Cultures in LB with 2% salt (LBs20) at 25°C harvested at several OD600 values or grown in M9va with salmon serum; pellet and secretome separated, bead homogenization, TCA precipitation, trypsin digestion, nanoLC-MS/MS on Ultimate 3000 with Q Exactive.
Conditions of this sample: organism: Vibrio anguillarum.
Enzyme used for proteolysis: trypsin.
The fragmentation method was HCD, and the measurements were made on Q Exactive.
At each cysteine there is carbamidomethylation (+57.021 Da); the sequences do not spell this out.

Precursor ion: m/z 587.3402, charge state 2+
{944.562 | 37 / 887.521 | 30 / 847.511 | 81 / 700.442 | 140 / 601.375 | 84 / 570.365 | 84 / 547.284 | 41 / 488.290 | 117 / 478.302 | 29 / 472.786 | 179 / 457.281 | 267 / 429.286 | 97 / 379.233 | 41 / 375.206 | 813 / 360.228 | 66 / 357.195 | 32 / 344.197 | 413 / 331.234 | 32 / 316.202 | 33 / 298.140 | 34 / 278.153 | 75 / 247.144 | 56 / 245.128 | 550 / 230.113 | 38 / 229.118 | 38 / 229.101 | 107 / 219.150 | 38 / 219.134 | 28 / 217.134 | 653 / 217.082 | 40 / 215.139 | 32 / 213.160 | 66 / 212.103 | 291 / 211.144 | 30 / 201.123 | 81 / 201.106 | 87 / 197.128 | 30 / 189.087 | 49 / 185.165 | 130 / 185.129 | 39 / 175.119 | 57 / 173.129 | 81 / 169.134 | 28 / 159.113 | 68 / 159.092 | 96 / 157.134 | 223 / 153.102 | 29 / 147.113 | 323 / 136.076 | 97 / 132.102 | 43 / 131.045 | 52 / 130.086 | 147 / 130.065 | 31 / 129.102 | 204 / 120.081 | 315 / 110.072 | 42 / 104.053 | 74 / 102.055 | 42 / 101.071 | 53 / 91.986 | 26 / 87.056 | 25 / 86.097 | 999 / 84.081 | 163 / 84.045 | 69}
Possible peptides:
#1 [+43.0058]-SVPFVIIPMK	90%
Modifications: carbamylation on the N-terminus | Formula: C56H92N12O13S | Intensity explained: 81% | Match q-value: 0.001 | Order not shown by the fragments: none
Ion assignments: 86.10 -> imm(L/I); 375.21 -> y3+; 217.13 -> internal PF-CO; 245.13 -> internal PF; 344.20 -> internal VPF; 147.11 -> y1+; 120.08 -> imm(F); 212.10 -> b2-H2O+; 457.28 -> internal PFVI; 129.10 -> y1-H2O+; 472.79 -> y8++; 84.08 -> imm(K-NH3); 130.09 -> y1-NH3+; 700.44 -> y6+; 185.17 -> internal VI-CO; 488.29 -> y4+; 229.10 -> internal PM; 201.11 -> internal PM-CO; 570.37 -> internal PFVII; 601.38 -> y5+; 847.51 -> y7+; 278.15 -> y2+; 104.05 -> imm(M); 213.16 -> internal VI; 360.23 -> internal FVI; 247.14 -> internal FV; 131.05 -> b1+; 230.11 -> b2+; 219.15 -> internal FV-CO; 944.56 -> y8+; 357.20 -> y3-H2O+; 197.13 -> internal VP; 211.14 -> internal IP; 169.13 -> internal VP-CO